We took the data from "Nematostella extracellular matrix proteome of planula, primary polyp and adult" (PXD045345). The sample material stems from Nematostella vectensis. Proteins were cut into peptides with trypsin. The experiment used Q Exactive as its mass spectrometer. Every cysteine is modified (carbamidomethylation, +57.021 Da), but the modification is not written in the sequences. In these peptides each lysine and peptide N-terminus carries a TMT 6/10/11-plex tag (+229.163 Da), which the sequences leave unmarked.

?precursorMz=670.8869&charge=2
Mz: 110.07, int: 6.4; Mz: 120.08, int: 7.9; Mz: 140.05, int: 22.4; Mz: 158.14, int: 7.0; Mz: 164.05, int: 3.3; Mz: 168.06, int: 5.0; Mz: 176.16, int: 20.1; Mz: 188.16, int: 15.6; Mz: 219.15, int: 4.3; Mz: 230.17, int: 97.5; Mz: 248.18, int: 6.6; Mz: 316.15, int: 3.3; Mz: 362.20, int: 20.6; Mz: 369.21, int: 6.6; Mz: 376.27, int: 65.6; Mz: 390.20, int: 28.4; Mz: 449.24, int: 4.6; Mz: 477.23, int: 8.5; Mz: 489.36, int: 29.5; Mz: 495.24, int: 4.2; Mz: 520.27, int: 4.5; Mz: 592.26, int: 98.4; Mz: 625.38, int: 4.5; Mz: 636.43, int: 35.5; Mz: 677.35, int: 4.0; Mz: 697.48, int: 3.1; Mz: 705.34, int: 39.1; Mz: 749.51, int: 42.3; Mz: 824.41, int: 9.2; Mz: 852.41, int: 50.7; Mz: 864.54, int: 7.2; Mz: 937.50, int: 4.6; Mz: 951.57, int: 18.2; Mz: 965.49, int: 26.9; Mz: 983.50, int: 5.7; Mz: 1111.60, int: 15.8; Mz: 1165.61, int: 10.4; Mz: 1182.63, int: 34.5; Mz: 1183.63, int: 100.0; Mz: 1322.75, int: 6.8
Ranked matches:
1. CSDIFIK (prob. 99%)
Mods: only the fixed ones; Precursor mass error: +1.3 ppm; Matched intensity: 68%; Backbone bonds with an ion: 6 of 6; Source protein: C2 domain-containing protein (NEMVEDRAFT_v1g86315, A7RLZ1); Measured neutral mass: 1339.759 Da; Order taken from the database: none
Labelled peaks:
Mz: 110.07, int: 6.4, ann: ?; Mz: 120.08, int: 7.9, ann: immonium F; Mz: 140.05, int: 22.4, ann: ?; Mz: 158.14, int: 7.0, ann: ?; Mz: 164.05, int: 3.3, ann: ?; Mz: 168.06, int: 5.0, ann: ?; Mz: 176.16, int: 20.1, ann: ?; Mz: 188.16, int: 15.6, ann: ?; Mz: 219.15, int: 4.3, ann: ?; Mz: 230.17, int: 97.5, ann: whole tag; Mz: 248.18, int: 6.6, ann: ?; Mz: 316.15, int: 3.3, ann: internal-SDI; Mz: 362.20, int: 20.6, ann: a1; Mz: 369.21, int: 6.6, ann: ?; Mz: 376.27, int: 65.6, ann: y1; Mz: 390.20, int: 28.4, ann: b1; Mz: 449.24, int: 4.6, ann: a2; Mz: 477.23, int: 8.5, ann: b2; Mz: 489.36, int: 29.5, ann: y2; Mz: 495.24, int: 4.2, ann: ?; Mz: 520.27, int: 4.5, ann: ?; Mz: 592.26, int: 98.4, ann: b3; Mz: 625.38, int: 4.5, ann: ?; Mz: 636.43, int: 35.5, ann: y3; Mz: 677.35, int: 4.0, ann: a4; Mz: 697.48, int: 3.1, ann: ?; Mz: 705.34, int: 39.1, ann: b4; Mz: 749.51, int: 42.3, ann: y4; Mz: 824.41, int: 9.2, ann: a5; Mz: 852.41, int: 50.7, ann: b5; Mz: 864.54, int: 7.2, ann: y5; Mz: 937.50, int: 4.6, ann: a6; Mz: 951.57, int: 18.2, ann: y6; Mz: 965.49, int: 26.9, ann: b6; Mz: 983.50, int: 5.7, ann: ?; Mz: 1111.60, int: 15.8, ann: ?; Mz: 1165.61, int: 10.4, ann: ?; Mz: 1182.63, int: 34.5, ann: ?; Mz: 1183.63, int: 100.0, ann: ?; Mz: 1322.75, int: 6.8, ann: ?